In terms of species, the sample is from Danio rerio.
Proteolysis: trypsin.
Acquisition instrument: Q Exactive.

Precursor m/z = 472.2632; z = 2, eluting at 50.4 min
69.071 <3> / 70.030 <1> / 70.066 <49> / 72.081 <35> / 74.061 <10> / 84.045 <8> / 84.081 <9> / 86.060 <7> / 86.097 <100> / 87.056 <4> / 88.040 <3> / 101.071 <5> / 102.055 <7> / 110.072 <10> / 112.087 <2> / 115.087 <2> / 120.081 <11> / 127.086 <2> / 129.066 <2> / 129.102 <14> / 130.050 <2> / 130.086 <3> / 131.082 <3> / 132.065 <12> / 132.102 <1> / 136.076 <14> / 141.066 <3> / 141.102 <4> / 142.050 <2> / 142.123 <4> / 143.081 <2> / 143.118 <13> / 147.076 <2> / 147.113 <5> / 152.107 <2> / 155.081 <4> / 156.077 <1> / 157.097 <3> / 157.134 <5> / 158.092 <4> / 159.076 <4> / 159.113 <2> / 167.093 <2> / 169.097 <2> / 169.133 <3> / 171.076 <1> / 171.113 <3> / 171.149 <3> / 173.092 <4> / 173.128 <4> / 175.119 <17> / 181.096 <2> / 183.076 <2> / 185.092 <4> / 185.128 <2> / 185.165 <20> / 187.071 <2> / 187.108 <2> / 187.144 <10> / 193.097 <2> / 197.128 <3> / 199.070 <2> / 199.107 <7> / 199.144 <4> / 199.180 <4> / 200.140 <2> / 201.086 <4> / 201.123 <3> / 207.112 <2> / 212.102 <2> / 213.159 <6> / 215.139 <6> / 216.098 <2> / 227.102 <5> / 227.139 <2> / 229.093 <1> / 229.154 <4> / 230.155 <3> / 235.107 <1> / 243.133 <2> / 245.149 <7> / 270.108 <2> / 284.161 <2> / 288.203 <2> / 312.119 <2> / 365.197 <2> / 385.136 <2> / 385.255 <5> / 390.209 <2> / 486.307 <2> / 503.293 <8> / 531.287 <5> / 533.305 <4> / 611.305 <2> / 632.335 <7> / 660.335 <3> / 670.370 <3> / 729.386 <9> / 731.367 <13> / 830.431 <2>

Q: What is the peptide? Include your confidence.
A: LTPELNTR (99%)

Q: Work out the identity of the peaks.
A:
86.097,immonium L/I
70.066,immonium P
175.119,y1
74.061,immonium T
187.144,a2
729.386,y6
503.293,y4
84.045,immonium E-H2O
102.055,immonium E
632.335,y5
215.139,b2
87.056,immonium N
158.092,y1-NH3
197.128,b2-H2O
112.087,immonium R-NH3
390.209,y3
365.197,y6++
830.431,y7

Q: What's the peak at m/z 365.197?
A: What appears at m/z 365.197 is y6++, namely the last 6 residues (PELNTR), charge 2+.

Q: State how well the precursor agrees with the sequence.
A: m/z (calc) = 472.2640; error = -1.7 ppm.